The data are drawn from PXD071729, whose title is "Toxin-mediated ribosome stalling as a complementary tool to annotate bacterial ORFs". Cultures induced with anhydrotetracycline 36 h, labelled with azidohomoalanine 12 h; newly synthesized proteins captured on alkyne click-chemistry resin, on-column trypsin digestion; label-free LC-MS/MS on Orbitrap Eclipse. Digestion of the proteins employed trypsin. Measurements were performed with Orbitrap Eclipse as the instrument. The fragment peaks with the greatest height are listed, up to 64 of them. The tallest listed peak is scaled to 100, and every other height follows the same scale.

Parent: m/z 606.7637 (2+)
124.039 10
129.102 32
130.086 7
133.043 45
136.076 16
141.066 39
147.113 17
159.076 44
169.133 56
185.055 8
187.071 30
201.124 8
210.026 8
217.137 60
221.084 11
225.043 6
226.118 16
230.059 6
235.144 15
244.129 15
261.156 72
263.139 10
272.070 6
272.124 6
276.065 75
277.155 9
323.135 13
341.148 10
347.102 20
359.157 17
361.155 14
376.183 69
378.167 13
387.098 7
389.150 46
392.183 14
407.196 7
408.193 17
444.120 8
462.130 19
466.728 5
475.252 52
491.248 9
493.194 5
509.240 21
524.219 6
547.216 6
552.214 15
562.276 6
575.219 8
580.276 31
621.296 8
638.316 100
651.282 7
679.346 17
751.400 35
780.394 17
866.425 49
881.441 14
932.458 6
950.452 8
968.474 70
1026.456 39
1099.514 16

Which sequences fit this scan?
GEC(+57.02)DIYVDNK
Estimated confidence: 0.99
Alternatives: -

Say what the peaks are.
mz,ion
147.113,y1
261.156,y2
376.183,y3
475.252,y4
638.316,y5
751.400,y6
866.425,y7
1026.456,y8
187.071,b2
347.102,b3
462.130,b4
575.219,b5
129.102,y1-H2O
130.086,y1-NH3
244.129,y2-NH3
359.157,y3-NH3
444.120,b4-H2O
159.076,a2
547.216,a5
235.144,int. YV-CO
263.139,int. YV
276.065,int. C(+57.02)D
277.155,int. IY
378.167,int. YVD
389.150,int. C(+57.02)DI
392.183,int. DIY
491.248,int. DIYV
552.214,int. C(+57.02)DIY
133.043,immonium C(cam)
136.076,immonium Y
Likely co-fragmented peptide: IMSTTVATC(+57.02)TK (2+), giving y3 408.193, y4 509.240, y5 580.276, y6 679.346, y7 780.394, y8 881.441, y9 968.474, y10 1099.514